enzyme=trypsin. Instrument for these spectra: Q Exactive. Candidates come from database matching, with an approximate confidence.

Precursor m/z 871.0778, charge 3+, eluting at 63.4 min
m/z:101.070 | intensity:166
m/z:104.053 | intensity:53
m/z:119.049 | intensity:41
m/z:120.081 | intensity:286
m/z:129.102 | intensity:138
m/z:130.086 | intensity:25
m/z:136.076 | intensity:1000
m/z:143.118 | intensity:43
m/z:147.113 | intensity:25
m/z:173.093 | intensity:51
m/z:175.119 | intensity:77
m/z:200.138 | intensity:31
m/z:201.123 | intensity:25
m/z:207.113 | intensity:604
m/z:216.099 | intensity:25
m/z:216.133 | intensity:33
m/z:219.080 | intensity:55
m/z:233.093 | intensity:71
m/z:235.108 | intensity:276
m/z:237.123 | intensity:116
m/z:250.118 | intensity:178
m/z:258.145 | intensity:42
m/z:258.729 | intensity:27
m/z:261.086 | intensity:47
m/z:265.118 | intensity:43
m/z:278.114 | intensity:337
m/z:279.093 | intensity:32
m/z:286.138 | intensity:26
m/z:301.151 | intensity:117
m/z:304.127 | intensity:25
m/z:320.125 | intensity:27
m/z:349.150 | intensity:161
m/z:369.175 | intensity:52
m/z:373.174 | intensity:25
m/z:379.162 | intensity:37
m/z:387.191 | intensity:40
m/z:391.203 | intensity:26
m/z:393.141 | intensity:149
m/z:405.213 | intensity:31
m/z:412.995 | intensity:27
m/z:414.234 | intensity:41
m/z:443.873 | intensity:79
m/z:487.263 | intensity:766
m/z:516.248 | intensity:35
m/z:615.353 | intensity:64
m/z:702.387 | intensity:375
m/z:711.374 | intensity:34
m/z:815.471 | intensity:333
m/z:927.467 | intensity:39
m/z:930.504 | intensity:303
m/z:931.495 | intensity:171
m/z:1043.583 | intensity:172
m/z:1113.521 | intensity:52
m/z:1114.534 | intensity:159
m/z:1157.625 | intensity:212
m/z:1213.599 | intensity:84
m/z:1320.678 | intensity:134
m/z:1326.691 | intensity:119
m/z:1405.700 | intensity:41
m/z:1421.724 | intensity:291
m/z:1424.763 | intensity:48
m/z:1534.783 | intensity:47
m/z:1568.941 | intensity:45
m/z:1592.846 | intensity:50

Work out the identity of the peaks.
{"136.08": "imm. Y", "487.26": "y(5)", "207.11": "a(2)", "702.39": "y(7)", "278.11": "int. YN", "815.47": "y(8)", "930.50": "y(9)", "1421.72": "y(13)", "120.08": "imm. F", "235.11": "b(2)", "1157.63": "y(11)", "250.12": "int. YN-28", "1043.58": "y(10)", "349.15": "b(3)", "393.14": "int. NYD", "1320.68": "y(12)", "237.12": "int. TY-28", "175.12": "y(1)", "615.35": "y(6)", "104.05": "imm. M", "265.12": "int. TY", "927.47": "y(17)(2+)", "379.16": "int. TYN", "711.37": "y(13)(2+)", "216.13": "int. SK", "320.13": "int. FDG", "286.14": "int. DGI", "216.10": "int. AGS", "201.12": "int. IS"}

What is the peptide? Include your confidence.
#1 AYNYDMFDGITYNIDISKPAGSR 0.99

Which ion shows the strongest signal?
The m/z 136.076 peak is imm. Y, meaning the immonium ion of tyrosine.

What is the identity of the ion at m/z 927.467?
m/z 927.467 represents y(17)(2+), namely the last 17 residues (FDGITYNIDISKPAGSR), charge 2+.

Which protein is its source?
5'-nucleotidase, C-terminal domain protein (Modular protein) (FUT82_02800, A0A0B7GW18, Treponema phagedenis), residues 485 to 507.

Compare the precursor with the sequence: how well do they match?
We calculate m/z 871.0760, so the error is +2.1 ppm.